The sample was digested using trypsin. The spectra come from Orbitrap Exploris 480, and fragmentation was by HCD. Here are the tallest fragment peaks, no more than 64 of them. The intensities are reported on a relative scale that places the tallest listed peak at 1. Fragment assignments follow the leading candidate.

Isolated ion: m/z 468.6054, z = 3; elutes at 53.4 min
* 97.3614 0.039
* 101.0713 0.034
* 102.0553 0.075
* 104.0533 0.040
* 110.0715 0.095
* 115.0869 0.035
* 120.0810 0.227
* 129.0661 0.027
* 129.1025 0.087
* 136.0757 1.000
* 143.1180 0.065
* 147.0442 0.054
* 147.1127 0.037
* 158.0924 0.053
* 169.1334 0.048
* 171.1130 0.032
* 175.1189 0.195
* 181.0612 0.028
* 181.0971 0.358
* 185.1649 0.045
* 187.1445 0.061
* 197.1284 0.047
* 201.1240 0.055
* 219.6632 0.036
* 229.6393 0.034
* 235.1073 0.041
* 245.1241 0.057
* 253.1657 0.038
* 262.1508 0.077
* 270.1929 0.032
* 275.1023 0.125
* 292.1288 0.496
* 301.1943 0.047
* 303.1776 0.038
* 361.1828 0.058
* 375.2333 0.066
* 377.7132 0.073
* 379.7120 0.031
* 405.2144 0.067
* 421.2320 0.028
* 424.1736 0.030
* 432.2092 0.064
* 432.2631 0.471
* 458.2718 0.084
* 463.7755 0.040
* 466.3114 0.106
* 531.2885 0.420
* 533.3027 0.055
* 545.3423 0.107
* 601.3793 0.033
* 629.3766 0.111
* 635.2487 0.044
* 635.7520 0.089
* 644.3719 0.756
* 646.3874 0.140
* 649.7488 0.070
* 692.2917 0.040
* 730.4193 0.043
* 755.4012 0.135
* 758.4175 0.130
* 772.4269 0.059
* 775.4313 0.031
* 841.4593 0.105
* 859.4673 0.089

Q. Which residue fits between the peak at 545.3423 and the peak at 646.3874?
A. Measured gap 101.0451 versus residue mass 101.0477: a match to threonine (T).

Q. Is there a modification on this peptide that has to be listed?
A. None to report.

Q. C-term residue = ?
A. Arginine, R.

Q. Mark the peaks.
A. 175.1189 [y1], 262.1508 [y2], 375.2333 [y3], 432.2631 [y4], 545.3423 [y5], 646.3874 [y6], 775.4313 [y7], 270.1929 [b2], 466.3114 [b4], 629.3766 [b5], 758.4175 [b6], 379.7120 [b6^2], 859.4673 [b7], 158.0924 [y1-NH3], 245.1241 [y2-NH3], 253.1657 [b2-NH3], 841.4593 [b7-H2O], 421.2320 [b7-H2O^2], 601.3793 [a5], 730.4193 [a6], 102.0553 [immonium E], 136.0757 [immonium Y]

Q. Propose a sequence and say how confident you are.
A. LRPVYETLGISR [near certain]

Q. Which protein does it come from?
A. Nif-specific regulatory protein (Pden_4405, A1BAC5), residues 411 to 422.

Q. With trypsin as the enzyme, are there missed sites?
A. No site was missed.